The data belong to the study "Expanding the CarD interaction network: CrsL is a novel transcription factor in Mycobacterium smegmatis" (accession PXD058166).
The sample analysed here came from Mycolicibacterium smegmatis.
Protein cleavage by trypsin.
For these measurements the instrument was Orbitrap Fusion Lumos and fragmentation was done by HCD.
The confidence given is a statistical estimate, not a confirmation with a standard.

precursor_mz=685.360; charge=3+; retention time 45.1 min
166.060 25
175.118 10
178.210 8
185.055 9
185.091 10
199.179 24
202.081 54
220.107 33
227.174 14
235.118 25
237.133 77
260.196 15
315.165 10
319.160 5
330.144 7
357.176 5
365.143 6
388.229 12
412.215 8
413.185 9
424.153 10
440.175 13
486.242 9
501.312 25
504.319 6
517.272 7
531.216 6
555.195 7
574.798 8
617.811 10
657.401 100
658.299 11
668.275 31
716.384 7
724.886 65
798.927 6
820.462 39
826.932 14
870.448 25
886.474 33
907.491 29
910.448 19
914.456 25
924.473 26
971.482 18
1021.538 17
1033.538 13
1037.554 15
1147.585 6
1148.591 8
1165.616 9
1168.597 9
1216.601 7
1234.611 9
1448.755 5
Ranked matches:
* LLYRNPEFNSYGVLNVR - 90%
Formula: C94H144N26O26
Explained intensity: 39%
From protein: Putative aliphatic sulfonates-binding protein (MSMEI_0535, I7G200)
Taxon: Mycolicibacterium smegmatis
Measured neutral mass: 2053.058 Da
Order taken from the database: Y3-E7, G12-V13, N15-V16
Ion assignments: [(175.118, "y1"), (199.179, "a2"), (227.174, "b2"), (365.143, "internal NSY"), (388.229, "y3"), (501.312, "y4"), (517.272, "b8++"), (617.811, "b10++"), (657.401, "y6"), (820.462, "y7"), (886.474, "b7"), (907.491, "y8"), (914.456, "y15++"), (1021.538, "y9"), (1033.538, "b8"), (1147.585, "b9"), (1168.597, "y10"), (1216.601, "b10-H2O"), (1234.611, "b10")]